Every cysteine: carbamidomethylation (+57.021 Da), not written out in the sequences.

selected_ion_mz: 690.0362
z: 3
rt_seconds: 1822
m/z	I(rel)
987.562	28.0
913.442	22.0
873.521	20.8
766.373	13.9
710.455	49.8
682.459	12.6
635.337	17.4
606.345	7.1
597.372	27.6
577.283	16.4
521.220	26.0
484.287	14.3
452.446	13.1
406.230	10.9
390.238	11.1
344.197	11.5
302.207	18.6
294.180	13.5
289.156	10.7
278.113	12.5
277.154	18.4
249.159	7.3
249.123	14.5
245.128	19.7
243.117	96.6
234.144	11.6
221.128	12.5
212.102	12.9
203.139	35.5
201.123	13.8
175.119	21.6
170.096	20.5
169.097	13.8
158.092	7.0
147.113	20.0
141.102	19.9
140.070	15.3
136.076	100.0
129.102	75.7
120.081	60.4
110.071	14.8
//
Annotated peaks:
- 120.081: b2-NH3++
- 129.102: y1-H2O
- 136.076: imm Y
- 147.113: y1
- 234.144: y2
- 390.238: int(LLY)
- 406.230: y4
- 484.287: b4
- 597.372: b5
- 606.345: y6
- 682.459: a6
- 710.455: b6
- 766.373: y7
- 873.521: b7
- 913.442: y8
- 987.562: b8
Call: VRVELLYNPAFCSLATSK, 0.99
Formula: C93H150N24O27S; Theoretical neutral mass: 2067.0823 Da; Backbone bonds with an ion: 11 of 17; Protein: Complement C3 (C3, A0A9L0RG95); Species: Equus caballus; Neutral mass: 2067.087 Da; Stretches of unproven order: V1-E4, P9-A10, S13-L14, A15-T16

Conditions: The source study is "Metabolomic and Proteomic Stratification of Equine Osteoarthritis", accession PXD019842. The sample is from Equus caballus. Sample conditions: material: synovial fluid; extract: ProteoMiner depleted. Proteins were subjected to digestion with trypsin. The mass spectrometer used for acquisition was Q Exactive.